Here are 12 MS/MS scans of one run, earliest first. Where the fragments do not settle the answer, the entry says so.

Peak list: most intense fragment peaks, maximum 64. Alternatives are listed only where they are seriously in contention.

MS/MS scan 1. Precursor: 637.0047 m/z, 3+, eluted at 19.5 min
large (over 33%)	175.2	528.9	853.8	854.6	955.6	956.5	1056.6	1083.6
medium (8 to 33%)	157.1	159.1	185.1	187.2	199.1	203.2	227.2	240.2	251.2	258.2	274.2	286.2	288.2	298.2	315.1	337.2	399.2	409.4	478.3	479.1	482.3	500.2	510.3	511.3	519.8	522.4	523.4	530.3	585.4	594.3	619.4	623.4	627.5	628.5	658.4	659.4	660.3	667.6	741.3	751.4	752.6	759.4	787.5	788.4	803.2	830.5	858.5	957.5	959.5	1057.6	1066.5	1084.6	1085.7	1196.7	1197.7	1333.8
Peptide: TTTTAVHIQPAQEQVRK via the M+1 peak, moderate, 70%; alternatively TTTTAVHIQ(deam)PAQEQVRK, very low, 15%
Peak annotations (best match):
mz,ion
955.6,y8
175.2,a2
853.8,y15(2+)
956.5,y8 iso1
1083.6,y9
203.2,b2
787.5,y6
1196.7,y10
185.1,b2-H2O
1084.6,y9 iso1
658.4,y11-H2O(2+)
667.6,y11(2+)
752.6,y13(2+)
659.4,y5
1197.7,y10 iso1
803.2,y14(2+)
530.3,y4
788.4,y6 iso1
478.3,y8(2+) or y12(3+)
1066.5,y9-NH3
858.5,y7
286.2,b3-H2O or y2-NH3
660.3,y5 iso1
1333.8,y11

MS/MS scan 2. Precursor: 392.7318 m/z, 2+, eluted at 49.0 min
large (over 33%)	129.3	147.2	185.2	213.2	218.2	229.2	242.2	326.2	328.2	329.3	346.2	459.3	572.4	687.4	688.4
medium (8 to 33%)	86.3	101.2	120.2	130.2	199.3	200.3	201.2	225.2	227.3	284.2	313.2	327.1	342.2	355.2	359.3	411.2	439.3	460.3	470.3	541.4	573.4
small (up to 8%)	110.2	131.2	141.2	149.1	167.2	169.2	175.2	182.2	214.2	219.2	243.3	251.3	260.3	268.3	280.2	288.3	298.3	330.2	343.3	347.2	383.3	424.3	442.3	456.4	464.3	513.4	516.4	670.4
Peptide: PDILQAK, very high, 99%
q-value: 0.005
Peptide ends: one end was not made by the enzyme
Peak annotations:
mz,ion
213.2,b2
687.4,y6
459.3,y4
185.2,a2
218.2,y2
572.4,y5
326.2,b3
346.2,y3
147.2,y1
328.2,y3-H2O
688.4,y6 iso1
86.3,Imm-L/I
201.2,y2-NH3
200.3,y2-H2O
573.4,y5 iso1
460.3,y4 iso1
439.3,b4
670.4,y6-NH3
298.3,a3
442.3,y4-NH3

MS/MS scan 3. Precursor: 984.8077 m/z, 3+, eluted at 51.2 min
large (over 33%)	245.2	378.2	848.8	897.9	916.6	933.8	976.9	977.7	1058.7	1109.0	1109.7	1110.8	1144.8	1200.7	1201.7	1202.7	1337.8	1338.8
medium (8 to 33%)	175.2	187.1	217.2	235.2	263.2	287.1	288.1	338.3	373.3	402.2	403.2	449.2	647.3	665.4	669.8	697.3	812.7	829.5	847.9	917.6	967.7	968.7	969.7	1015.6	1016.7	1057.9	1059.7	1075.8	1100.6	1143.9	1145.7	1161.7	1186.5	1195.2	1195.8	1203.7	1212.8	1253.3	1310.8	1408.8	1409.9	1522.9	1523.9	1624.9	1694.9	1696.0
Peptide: ADFDDTATYSAVATN(deam)AHGQVSTNAAVVVR, low, 60%; alternatively ADFDDTATYSAVATNAHGQ(deam)VSTNAAVVVR, very low, 30%
Peak annotations (best match):
mz,ion
1144.8,y23(2+)
1058.7,y21(2+)
1109.0,y22(2+)
1200.7,y12
976.9,y20(2+)
916.6,y9
933.8,y19(2+)
1337.8,y13
897.9,y18(2+)
848.8,y17(2+)
812.7,y16(2+)
1696.0,y17
175.2,y1
1015.6,y10
1195.2,y24(2+)
665.4,b6
917.6,y9 iso1
1016.7,y10 iso1
969.7,b19(2+)
373.3,y3
1523.9,y15
1624.9,y16
449.2,b4
187.1,b2
829.5,y8
1408.8,y14
647.3,b6-H2O

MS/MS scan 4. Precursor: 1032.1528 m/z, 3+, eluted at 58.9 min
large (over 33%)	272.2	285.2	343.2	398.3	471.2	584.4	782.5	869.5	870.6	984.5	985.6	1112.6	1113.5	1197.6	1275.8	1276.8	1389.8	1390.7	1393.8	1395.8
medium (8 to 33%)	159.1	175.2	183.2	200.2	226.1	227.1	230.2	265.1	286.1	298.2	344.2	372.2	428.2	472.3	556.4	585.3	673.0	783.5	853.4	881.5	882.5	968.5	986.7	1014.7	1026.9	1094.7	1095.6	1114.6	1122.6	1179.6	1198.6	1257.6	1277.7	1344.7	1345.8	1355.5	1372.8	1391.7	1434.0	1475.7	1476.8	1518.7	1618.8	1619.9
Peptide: FHLGEPEASTQFMTQNYQDSPTLQAPR via the M+1 peak, moderate, 75%; alternatively FHLGEPEASTQFMTQN(deam)YQDSPTLQAPR, very low, 5%
Peak annotations (best match):
mz,ion
782.5,y7
984.5,y9
869.5,y8
1112.6,y10
343.2,y3
584.4,y5 or b5
272.2,y2
1275.8,y11
1389.8,y12
1113.5,y10 iso1
1390.7,y12 iso1
1276.8,y11 iso1
285.2,b2
1197.6,b11
471.2,y4
870.6,y8 iso1
985.6,y9 iso1
398.3,b3
783.5,y7 iso1
673.0,b12(2+)
1476.8,b13 iso1
881.5,b8
1344.7,b12
1475.7,b13
968.5,b9
1198.6,b11 iso1
1095.6,y10-NH3
1094.7,y10-H2O
1179.6,b11-H2O
1619.9,y14 iso1
1257.6,y11-H2O
1618.8,y14
882.5,b8 iso1
175.2,y1
1372.8,y12-NH3
472.3,y4 iso1

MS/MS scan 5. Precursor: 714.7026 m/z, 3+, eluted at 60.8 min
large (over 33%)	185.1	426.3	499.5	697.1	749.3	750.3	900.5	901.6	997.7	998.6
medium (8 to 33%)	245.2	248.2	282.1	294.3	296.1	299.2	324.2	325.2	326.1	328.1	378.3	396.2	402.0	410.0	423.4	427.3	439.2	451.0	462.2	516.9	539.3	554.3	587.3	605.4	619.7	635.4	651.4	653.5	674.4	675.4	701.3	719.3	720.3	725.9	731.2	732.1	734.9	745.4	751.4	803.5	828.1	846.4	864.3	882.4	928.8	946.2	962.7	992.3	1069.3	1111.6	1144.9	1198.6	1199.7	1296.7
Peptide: TPLNPPEPPSN(deam)PPEVLDVTK, moderate, 65%; alternatively TPLN(deam)PPEPPSNPPEVLDVTK, very low, 15%; alternatively TPLNPPEPPSNPPEVLDVTK via the M+1 peak, very low, 5%
Peak annotations (best match):
mz,ion
499.5,y9(2+)
749.3,b7
900.5,y8
997.7,y9
697.1,y13(2+)
426.3,b4
451.0,y8(2+)
248.2,y2
674.4,y6
803.5,y7
294.3,b3-H2O
462.2,y4
427.3,b4 iso1
734.9,b14(2+)
1296.7,y12
725.9,b14-H2O(2+)
846.4,b8

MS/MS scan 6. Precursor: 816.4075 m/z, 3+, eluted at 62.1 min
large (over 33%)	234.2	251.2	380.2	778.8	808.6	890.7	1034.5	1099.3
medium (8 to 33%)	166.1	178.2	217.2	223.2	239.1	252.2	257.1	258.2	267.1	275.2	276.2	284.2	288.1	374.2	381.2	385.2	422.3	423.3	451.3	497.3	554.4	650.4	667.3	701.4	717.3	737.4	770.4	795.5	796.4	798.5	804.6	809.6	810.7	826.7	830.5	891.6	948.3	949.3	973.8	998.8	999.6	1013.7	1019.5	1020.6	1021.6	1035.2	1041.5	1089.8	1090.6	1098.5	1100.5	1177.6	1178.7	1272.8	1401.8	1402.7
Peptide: none found

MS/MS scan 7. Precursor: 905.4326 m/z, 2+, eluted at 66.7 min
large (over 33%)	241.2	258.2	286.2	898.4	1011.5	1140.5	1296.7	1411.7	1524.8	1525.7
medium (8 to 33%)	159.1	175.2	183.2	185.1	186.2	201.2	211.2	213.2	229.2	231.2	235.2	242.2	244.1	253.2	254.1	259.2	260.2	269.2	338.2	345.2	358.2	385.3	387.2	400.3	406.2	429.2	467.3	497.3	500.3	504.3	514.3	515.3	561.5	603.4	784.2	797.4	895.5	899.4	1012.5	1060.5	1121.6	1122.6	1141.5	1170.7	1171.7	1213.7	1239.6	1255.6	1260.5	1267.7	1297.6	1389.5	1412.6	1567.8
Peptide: WVLN(deam)GVELTNSEEYR, very high, 99%
Peak annotations:
mz,ion
258.2,a2
1140.5,y9
286.2,b2
1411.7,y12
1524.8,y13
1296.7,y11
1525.7,y13 iso1
1011.5,y8
898.4,y7
1412.6,y12 iso1
1141.5,y9 iso1
1297.6,y11 iso1
175.2,y1
338.2,y2
1012.5,y8 iso1
797.4,y6
514.3,b4
895.5,b8-NH3
467.3,y3
1239.6,y10
899.4,y7 iso1
269.2,b2-NH3
497.3,b4-NH3

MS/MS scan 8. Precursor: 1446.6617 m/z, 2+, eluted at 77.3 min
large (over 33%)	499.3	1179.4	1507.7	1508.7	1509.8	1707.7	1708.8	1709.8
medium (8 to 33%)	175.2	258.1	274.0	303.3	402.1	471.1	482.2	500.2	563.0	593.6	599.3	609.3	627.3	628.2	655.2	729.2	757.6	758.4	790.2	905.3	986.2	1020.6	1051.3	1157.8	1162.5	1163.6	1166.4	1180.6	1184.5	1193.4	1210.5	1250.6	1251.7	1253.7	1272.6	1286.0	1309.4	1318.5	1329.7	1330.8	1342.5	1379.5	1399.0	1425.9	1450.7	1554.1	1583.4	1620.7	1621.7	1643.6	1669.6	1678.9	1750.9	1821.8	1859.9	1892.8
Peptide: AGGAESGPEEDALSLGAEAC(cam)NFMQPVGAR via the M+1 peak, high, 85%; alternatively AGGAESGPEEDALSLGAEAC(cam)N(deam)FMQPVGAR, very low, 15%
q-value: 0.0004
Peak annotations (best match):
mz,ion
499.3,y5
1508.7,y14 iso1
1507.7,y14
1707.7,y16
1179.4,y10
1250.6,y11
627.3,y6 or b8
1166.4,b13-H2O
1180.6,y10 iso1
1379.5,y12
175.2,y1
482.2,y5-NH3
905.3,y8
758.4,y7
303.3,y3
1620.7,y15
599.3,a8
1184.5,b13
1450.7,y13
500.2,y5 iso1
1253.7,y24(2+)
1162.5,y10-NH3
609.3,y6-H2O or b8-H2O
402.1,y4

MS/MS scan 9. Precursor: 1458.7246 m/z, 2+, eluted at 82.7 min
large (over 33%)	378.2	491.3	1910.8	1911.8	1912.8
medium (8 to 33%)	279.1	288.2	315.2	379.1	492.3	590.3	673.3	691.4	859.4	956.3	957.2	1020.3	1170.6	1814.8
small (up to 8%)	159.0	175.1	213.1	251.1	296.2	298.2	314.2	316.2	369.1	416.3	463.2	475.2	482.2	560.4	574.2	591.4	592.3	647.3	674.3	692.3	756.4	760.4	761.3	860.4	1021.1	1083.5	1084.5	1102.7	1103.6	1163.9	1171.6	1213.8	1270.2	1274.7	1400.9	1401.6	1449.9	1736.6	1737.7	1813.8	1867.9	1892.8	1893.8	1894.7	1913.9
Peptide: DYVIVTWKPPNTTTESPVMGYFVDR via the M+1 peak, very high, 98%
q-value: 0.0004
Peak annotations:
mz,ion
1910.8,y17
378.2,b3
491.3,b4
956.3,y17(2+)
279.1,b2
1020.3,y18(2+)
673.3,b6-H2O
590.3,b5
691.4,b6
859.4,b7-H2O
492.3,b4 iso1
379.1,b3 iso1
1170.6,y10
1814.8,b16-H2O
692.3,b6 iso1
1813.8,y16
591.4,b5 iso1
1102.7,b9
175.1,y1
1083.5,y9
251.1,a2
1892.8,y17-H2O
463.2,a4
159.0,Imm-W
1400.9,y24(2+)
756.4,y6
1103.6,b9 iso1

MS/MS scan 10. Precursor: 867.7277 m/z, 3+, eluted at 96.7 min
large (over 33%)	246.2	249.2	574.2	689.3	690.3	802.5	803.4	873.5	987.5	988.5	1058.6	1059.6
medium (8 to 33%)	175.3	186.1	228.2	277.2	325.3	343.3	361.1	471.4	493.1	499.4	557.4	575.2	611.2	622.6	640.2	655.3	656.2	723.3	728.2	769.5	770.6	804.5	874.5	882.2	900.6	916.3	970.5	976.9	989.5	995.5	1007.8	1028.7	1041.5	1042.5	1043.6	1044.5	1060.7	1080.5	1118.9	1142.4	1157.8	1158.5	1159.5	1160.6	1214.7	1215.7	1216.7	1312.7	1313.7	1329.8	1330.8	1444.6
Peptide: IYDDDFFQN(deam)LDGVANALDNVDAR, moderate, 65%; alternatively IYDDDFFQ(deam)NLDGVANALDNVDAR, very low, 20%; alternatively IYDDDFFQNLDGVAN(deam)ALDNVDAR, very low, 5%
Peak annotations (best match):
mz,ion
1058.6,y10
689.3,y6
802.5,y7
246.2,y2
987.5,y9
1059.6,y10 iso1
873.5,y8
574.2,y5
249.2,a2
988.5,y9 iso1
803.4,y7 iso1
690.3,y6 iso1
361.1,y3
1329.8,y13
874.5,y8 iso1
769.5,b6
277.2,b2
900.6,b16(2+)
1214.7,y12
575.2,y5 iso1
1330.8,y13 iso1
1157.8,y11
1444.6,b12
343.3,y3-H2O
1041.5,y10-NH3
228.2,y2-H2O
175.3,y1
1142.4,b9-NH3
1215.7,y12 iso1
970.5,y9-NH3
1312.7,y13-NH3
770.6,b6 iso1

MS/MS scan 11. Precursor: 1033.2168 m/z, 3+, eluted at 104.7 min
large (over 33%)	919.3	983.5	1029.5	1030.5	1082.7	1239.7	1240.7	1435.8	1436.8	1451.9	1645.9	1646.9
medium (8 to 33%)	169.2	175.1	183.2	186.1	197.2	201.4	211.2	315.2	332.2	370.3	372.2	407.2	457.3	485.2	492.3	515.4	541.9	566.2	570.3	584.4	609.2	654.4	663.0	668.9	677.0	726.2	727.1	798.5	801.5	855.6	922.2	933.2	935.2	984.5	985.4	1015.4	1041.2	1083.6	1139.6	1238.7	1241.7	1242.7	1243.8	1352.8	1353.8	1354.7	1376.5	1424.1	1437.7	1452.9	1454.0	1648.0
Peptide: YAHLVDVGQVGVNVPIPVPLPMFSFTGSR via the M+1 peak, high, 90%
Peak annotations:
mz,ion
1239.7,y11
1435.8,y13
1436.8,y13 iso1
1240.7,y11 iso1
1645.9,y15
1029.5,y9
1646.9,y15 iso1
1030.5,y9 iso1
983.5,b9
1082.7,b10
1451.9,b14
515.4,y9(2+)
1452.9,b14 iso1
984.5,b9 iso1
1352.8,b13
798.5,b7
1139.6,b11
1353.8,b13 iso1
677.0,b13(2+)
855.6,b8
485.2,b4
372.2,b3
1238.7,b12
457.3,a4
541.9,b10(2+)
570.3,b11(2+)
1083.6,b10 iso1
801.5,y7
584.4,b5
175.1,y1
726.2,b14(2+)
654.4,y6
492.3,b9(2+)

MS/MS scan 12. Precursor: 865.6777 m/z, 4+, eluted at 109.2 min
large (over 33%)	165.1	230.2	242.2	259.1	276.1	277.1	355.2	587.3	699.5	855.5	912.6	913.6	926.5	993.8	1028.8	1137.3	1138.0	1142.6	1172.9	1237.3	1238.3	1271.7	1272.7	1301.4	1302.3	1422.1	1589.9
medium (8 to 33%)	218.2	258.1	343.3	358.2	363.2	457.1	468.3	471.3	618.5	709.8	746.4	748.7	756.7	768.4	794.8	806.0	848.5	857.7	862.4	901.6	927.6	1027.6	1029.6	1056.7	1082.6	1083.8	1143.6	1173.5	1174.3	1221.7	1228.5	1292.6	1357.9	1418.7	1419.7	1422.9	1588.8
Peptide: unidentified

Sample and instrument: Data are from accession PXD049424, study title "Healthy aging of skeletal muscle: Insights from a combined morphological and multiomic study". Sample organism: Homo sapiens. Cryosections lysed in SDS buffer with sonication, reduced (TCEP), alkylated (IAA), S-Trap trypsin digestion; nano-LC C18 120 min gradient, DIA acquisition on Orbitrap with iRT standards; MaxQuant library-based LFQ. Sample details: material: skeletal muscle biopsy; clinical group: healthy (no neuromuscular disorder); extract: whole tissue protein lysate, tryptic digest. Protein digestion was performed with trypsin. Peptides were fragmented with HCD and the spectra were recorded on Orbitrap Fusion Lumos. The fragment scans are low resolution (about ±0.5 m/z).